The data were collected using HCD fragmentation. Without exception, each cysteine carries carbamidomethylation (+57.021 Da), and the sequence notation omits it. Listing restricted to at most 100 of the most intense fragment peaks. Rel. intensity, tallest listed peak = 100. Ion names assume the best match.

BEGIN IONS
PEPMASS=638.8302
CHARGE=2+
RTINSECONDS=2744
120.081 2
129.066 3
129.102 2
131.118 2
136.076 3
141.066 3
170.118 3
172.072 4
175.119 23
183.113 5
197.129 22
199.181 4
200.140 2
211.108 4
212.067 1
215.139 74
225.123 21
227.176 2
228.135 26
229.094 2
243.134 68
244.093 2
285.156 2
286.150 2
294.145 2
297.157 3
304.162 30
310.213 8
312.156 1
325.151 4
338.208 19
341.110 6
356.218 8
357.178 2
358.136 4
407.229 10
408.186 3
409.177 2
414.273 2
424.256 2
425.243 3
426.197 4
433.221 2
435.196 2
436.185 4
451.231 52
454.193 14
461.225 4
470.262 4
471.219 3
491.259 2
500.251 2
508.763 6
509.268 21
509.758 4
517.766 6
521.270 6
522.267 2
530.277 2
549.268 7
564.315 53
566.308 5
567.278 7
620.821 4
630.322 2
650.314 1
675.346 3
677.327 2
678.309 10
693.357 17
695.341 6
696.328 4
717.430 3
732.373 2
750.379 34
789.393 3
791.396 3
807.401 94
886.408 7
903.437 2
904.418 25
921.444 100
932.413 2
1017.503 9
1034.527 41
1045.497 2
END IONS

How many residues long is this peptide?
A total of 11 residues.

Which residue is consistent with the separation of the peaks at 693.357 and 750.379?
Subtraction gives 57.022, which matches the residue mass of glycine (G) (57.021).

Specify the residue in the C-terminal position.
Residue: arginine (R).

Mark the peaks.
{"120.081": "Imm-F", "172.072": "int(NG)", "175.119": "y1", "199.181": "int(LL-CO)", "200.140": "int(LN-CO)", "215.139": "a2", "225.123": "b2-H2O", "227.176": "int(LL)", "228.135": "int(LN)", "229.094": "int(NGG)", "243.134": "b2", "244.093": "int(GGE)", "285.156": "int(LNG)", "286.150": "y2-H2O", "304.162": "y2", "338.208": "b3-H2O", "356.218": "b3", "357.178": "int(GGEL)", "358.136": "int(NGGE)", "433.221": "y3-H2O", "451.231": "y3", "461.225": "y8++", "470.262": "b4", "508.763": "y9-H2O++", "509.268": "b5-H2O", "517.766": "y9++", "564.315": "y4", "567.278": "b6-NH3", "630.322": "precursor-NH3++", "675.346": "y5-H2O", "693.357": "y5", "695.341": "b7-H2O", "732.373": "y6-H2O", "750.379": "y6", "789.393": "y7-H2O", "807.401": "y7", "903.437": "y8-H2O", "904.418": "y8-NH3", "921.444": "y8", "1017.503": "y9-NH3", "1034.527": "y9"}

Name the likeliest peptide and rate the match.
{"ELLNGGELFER": "confident, 99%"}